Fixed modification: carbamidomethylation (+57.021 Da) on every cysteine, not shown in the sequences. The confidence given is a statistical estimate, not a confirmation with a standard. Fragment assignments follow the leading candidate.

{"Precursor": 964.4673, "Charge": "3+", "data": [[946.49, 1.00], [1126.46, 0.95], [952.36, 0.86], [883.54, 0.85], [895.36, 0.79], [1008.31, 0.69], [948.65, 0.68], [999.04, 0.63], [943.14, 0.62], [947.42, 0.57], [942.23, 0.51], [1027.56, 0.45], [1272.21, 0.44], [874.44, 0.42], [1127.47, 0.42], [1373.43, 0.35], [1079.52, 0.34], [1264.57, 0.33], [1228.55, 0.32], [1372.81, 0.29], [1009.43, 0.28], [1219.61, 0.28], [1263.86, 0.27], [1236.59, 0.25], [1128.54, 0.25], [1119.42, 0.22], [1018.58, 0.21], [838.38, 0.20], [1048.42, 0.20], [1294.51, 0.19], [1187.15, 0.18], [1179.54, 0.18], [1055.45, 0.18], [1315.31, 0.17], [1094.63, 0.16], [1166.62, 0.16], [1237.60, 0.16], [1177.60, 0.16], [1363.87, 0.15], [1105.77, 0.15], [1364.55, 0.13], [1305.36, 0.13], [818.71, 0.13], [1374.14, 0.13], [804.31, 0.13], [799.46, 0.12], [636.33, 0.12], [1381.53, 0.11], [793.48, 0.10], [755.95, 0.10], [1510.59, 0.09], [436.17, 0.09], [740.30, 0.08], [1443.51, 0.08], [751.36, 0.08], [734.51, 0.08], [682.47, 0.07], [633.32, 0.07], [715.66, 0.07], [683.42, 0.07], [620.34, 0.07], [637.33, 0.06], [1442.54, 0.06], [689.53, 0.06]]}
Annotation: nothing assigned
What it could be: no confident match
Neutral mass: 2890.380 Da

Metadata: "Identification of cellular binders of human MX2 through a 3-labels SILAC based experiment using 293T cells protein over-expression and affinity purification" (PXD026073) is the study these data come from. Species: Homo sapiens. Experimental condition: strain: 293T; material: cell lysate; extract: streptavidin affinity purification. enzyme=trypsin. Acquisition instrument: LTQ Orbitrap Velos. Fragment tolerance: 0.5 m/z.